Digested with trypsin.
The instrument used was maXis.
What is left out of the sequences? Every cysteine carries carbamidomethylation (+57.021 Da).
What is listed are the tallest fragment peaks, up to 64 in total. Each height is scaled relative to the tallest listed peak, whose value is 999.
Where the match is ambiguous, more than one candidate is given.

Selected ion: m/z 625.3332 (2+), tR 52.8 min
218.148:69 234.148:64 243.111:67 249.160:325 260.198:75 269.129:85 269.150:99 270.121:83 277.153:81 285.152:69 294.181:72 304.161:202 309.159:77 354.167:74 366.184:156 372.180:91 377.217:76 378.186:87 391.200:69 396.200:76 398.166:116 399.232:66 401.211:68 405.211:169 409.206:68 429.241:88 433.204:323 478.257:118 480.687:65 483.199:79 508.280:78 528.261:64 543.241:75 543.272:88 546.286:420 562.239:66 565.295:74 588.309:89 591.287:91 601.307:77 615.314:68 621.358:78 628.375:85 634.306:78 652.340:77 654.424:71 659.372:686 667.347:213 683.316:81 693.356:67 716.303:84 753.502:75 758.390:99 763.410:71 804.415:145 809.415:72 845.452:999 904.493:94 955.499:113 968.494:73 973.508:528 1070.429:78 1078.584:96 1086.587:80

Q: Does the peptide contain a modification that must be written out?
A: Negative.

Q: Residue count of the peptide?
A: Peptide length = 9 residues.

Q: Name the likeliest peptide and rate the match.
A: YLQWLIEER
How sure: 0.99
Next best: none close

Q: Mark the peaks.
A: 249.160 (a2+) | 277.153 (b2+) | 304.161 (y2+) | 377.217 (a3+) | 405.211 (b3+) | 433.204 (y3+) | 478.257 (y7-H2O++) | 546.286 (y4+) | 591.287 (b4+) | 659.372 (y5+) | 845.452 (y6+) | 955.499 (y7-H2O+) | 973.508 (y7+) | 1086.587 (y8+)

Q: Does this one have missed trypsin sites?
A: No.

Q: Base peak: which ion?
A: m/z 845.452 corresponds to y6+, i.e. the last 6 residues (WLIEER), charge 1+.

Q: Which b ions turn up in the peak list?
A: b2, b3 and b4.